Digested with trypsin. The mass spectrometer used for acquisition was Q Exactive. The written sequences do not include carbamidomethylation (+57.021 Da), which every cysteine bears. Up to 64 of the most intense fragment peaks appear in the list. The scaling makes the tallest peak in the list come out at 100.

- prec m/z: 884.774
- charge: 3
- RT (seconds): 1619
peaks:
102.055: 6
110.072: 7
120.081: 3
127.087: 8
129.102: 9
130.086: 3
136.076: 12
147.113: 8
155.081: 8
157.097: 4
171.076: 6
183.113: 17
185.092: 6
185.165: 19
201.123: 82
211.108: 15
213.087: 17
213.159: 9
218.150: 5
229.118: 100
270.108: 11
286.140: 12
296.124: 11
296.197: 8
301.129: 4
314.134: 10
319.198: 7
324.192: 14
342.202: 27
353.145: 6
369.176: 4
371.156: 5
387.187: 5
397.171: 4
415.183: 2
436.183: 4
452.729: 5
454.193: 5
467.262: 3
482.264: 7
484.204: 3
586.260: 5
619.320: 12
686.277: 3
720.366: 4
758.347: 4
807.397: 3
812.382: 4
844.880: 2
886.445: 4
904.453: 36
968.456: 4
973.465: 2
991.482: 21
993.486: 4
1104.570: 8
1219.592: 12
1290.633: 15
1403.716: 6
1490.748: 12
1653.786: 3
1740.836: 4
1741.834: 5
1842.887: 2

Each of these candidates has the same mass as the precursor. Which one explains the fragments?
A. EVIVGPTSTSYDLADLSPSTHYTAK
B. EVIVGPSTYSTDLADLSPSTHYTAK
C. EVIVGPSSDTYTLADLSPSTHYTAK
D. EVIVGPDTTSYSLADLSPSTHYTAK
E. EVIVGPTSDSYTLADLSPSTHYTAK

D: EVIVGPDTTSYSLADLSPSTHYTAK. Number of matched b and y ions: 16 for A, 16 for B, 16 for C, 18 for D and 16 for E.

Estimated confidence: secure
Marked peaks:
229.118  b2
201.123  a2
904.453  y8
342.202  b3
991.482  y9
185.165  VI-CO internal
213.087  PD internal
211.108  b2-H2O
1290.633  y12
324.192  b3-H2O
286.140  PST internal
136.076  Imm-Y
1219.592  y11
1490.748  y14
619.320  y5
296.124  PDT-H2O internal
270.108  GPD internal
314.134  PDT internal
129.102  y1-H2O
213.159  VI internal
127.087  GP-CO internal
1104.570  y10
155.081  GP internal
147.113  y1
482.264  y4
110.072  Imm-H
319.198  y3
185.092  SP internal
1403.716  y13
102.055  a1
371.156  GPDT internal
452.729  y8(2+)
586.260  PSTHY internal
218.150  y2
1741.834  y16 13C
387.187  SLAD internal
720.366  y6
157.097  VG internal
301.129  HY internal
369.176  VGPD internal
886.445  y8-H2O
1740.836  y16
130.086  y1-NH3
807.397  y7
973.465  y9-H2O
415.183  PDTT internal